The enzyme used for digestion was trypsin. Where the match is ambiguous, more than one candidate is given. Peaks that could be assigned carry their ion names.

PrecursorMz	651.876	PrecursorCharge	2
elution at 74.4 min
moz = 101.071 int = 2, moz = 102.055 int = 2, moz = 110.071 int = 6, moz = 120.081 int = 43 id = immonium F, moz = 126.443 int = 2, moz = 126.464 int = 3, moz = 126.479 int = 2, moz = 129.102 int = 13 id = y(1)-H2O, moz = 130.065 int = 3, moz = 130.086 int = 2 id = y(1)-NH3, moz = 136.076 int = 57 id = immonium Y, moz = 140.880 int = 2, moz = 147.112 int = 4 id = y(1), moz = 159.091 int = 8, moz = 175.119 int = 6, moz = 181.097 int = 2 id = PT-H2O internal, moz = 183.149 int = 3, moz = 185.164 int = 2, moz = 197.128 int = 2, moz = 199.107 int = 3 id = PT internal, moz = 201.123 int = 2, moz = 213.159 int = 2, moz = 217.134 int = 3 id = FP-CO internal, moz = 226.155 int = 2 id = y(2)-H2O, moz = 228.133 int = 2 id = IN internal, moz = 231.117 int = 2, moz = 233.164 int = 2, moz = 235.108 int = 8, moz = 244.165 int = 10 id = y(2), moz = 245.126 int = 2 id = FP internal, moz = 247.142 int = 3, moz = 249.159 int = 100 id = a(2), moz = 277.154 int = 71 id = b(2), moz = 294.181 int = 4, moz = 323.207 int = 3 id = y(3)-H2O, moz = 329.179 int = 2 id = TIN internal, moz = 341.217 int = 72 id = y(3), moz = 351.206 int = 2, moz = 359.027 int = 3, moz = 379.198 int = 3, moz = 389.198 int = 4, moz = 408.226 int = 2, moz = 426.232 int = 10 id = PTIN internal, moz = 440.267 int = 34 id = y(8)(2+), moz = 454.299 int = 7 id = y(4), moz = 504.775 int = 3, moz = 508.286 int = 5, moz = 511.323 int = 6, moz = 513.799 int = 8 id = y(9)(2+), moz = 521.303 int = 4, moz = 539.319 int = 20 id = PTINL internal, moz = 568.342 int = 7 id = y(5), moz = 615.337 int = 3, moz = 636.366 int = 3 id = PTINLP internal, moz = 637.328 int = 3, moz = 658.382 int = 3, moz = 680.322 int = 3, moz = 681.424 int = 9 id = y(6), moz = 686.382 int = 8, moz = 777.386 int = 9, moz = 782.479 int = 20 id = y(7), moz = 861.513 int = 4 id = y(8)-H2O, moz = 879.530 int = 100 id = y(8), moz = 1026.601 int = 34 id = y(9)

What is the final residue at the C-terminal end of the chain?
K = lysine.

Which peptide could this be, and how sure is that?
YLFPTINLPPK, probability 0.99

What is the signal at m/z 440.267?
Peak m/z 440.267 -> y(8)(2+): the last 8 residues (PTINLPPK), charge 2+.